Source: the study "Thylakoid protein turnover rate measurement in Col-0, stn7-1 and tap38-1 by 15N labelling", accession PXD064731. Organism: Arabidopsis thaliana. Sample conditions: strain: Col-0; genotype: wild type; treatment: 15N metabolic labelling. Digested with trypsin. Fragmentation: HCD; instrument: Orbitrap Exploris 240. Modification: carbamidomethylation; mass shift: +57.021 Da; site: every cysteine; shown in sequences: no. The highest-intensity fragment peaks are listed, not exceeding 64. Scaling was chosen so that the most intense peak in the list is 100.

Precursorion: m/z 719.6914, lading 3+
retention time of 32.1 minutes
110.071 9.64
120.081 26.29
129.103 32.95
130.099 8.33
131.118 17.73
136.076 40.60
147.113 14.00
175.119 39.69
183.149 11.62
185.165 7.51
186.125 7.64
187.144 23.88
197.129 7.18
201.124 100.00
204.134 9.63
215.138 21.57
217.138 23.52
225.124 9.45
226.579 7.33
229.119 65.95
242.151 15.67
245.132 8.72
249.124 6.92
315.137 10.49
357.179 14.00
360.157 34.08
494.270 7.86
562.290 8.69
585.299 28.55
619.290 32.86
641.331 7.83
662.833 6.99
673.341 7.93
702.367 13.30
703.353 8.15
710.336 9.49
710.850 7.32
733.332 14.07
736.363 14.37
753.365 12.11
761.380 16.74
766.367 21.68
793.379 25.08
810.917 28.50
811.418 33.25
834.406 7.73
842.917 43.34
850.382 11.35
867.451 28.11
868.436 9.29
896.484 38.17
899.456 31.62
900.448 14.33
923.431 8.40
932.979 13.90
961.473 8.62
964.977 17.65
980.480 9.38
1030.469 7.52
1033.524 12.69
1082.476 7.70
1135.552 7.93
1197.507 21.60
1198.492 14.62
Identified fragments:
- y1, 175.119
- y8, 896.484
- y9, 1033.524
- y12++, 662.833
- y13++, 736.363
- y14++, 793.379
- y15++, 842.917
- y16++, 899.456
- y17++, 964.977
- b2, 229.119
- b3, 360.157
- y14-CH4SO++, 761.380
- y15-CH4SO++, 810.917
- y15-NH3++, 834.406
- y16-CH4SO++, 867.451
- y17-CH4SO++, 932.979
- a2, 201.124
- imm(H), 110.071
- y15-CH4SO++ iso1, 811.418
ID: DLMIVNM[Oxidation]GPHHPSMHGVLR [high]
Error: +3.8 ppm
Backbone bonds with an ion: 9 of 18
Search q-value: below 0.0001
Source protein: NAD(P)H-quinone oxidoreductase subunit H, chloroplastic (ndhH, P56753)
Position in protein: 9-27
Protein's organism: Arabidopsis thaliana
Observed mass: 2156.052 Da
Order taken from the database: D1-L2, G8-H10, P12-L18